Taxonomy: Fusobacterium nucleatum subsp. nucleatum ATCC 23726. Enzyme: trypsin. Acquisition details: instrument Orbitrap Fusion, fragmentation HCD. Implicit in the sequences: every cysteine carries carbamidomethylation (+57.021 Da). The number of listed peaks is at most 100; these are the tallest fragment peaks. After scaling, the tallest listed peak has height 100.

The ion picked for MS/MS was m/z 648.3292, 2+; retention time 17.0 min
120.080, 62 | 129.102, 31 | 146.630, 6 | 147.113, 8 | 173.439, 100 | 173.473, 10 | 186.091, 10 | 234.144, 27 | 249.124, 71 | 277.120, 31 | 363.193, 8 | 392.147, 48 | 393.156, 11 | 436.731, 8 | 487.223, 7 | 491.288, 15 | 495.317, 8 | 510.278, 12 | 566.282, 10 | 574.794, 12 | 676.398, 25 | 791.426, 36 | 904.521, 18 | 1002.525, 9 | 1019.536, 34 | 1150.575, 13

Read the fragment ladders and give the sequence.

From precursor m/z 648.3292 and charge 2+, the neutral mass comes to 1294.644 Da.

Take water plus a proton (19.018) as the start and read the y series from the C-terminus:
y1 147.113: +128.095 = K
y2 234.144: +87.031 = S
y3 363.193: +129.049 = E
y4 491.288: +128.095 = K
y6 676.398: +185.110 = a gap that fits G + K (order open)
y7 791.426: +115.028 = D
y8 904.521: +113.095 = L/I
y9 1019.536: +115.015 = D
What is left from the last y ion to MH+: 276.12 = a gap that fits E + F (order open)

Start at 1.007 (a proton) and follow the b series from the N-terminus:
b2 277.120: +276.113 = a gap that fits E + F (order open)
b3 392.147: +115.027 = D

So far the sequence reads [gap 276.113]DLD[gap 185.110]KESK, with masses in place of the unread parts. Each L may be isoleucine.

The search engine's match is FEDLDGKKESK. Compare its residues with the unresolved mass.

FE weighs 276.111, for the gap of 276.113.
GK weighs 185.116, for the gap of 185.110.
The peptide's calculated mass is 1294.640 Da.

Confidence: secure, 99%
Matched peaks:
  249.124 a2
  120.080 immonium F
  392.147 b3
  791.426 y7
  1019.536 y9
  277.120 b2
  129.102 y1-H2O
  234.144 y2
  676.398 y6
  904.521 y8
  491.288 y4
  574.794 y10(2+)
  510.278 y9(2+)
  566.282 y10-NH3(2+)
  1002.525 y9-NH3
  363.193 y3
  147.113 y1
  487.223 b4-H2O